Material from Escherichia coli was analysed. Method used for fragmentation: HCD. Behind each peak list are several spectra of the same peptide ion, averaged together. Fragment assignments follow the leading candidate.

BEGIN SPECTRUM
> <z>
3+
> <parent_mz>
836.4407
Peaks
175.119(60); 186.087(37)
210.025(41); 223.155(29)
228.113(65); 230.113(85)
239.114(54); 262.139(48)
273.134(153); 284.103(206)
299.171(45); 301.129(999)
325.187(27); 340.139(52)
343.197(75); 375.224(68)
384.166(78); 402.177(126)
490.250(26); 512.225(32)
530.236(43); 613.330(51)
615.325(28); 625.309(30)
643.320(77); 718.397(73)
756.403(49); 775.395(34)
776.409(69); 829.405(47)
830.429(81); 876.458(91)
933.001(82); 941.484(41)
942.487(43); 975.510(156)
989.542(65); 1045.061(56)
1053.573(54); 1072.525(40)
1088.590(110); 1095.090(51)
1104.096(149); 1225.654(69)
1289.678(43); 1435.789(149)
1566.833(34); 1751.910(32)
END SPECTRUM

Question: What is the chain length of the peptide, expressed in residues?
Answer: Its length is 21 residues.

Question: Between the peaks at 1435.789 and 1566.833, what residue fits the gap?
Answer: Observed difference: 131.044. Matching residue: methionine (M). Residue mass: 131.040.

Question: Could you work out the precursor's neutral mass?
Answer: Using (m/z − 1.00728) × 3, the mass is 2506.300 Da.

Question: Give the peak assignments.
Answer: 262.14 y2 +DK, 375.22 y3 +L, 490.25 y4 +D, 775.40 y6 +RE, 975.51 y8 +SL, 1088.59 y9 +I, 1225.65 y10 +H, 613.33 y10²⁺, 1435.79 y12 +PL, 718.40 y12²⁺, 1566.83 y13 +M, 1751.91 y15 +GQ, 876.46 y15²⁺, 933.00 y16²⁺ +L, 989.54 y17²⁺ +L, 1053.57 y18²⁺ +Q, 1104.10 y19²⁺ +T, 301.13 b2 +YH, 402.18 b3 +T, 530.24 b4 +Q, 643.32 b5 +L, 756.40 b6 +L, 941.48 b8 +GQ, 1072.53 b9 +M, 1045.06 y18-NH3²⁺, 1095.09 y19-H2O²⁺, 384.17 b3-H2O, 512.23 b4-H2O, 625.31 b5-H2O, 273.13 a2, 615.33 a5, 830.43 parent-H2O³⁺, 186.09 int GQ, 230.11 int TQ, 239.11 int HT, 299.17 int LGQ, 325.19 int TQL-H2O, 343.20 int TQL, 942.49 b8 isotope

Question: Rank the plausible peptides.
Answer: YHTQLLGQMPLHISLREDLDK
Confidence: very strong

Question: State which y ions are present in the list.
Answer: y2, y3, y4, y6, y8, y9, y10, y12, y13, y15, y16, y17, y18 and y19.

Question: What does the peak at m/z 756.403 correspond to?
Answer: The ion observed at m/z 756.403 is b6. It represents the first 6 residues (YHTQLL), charge 1+.

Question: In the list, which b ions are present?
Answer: b2, b3, b4, b5, b6, b8 and b9.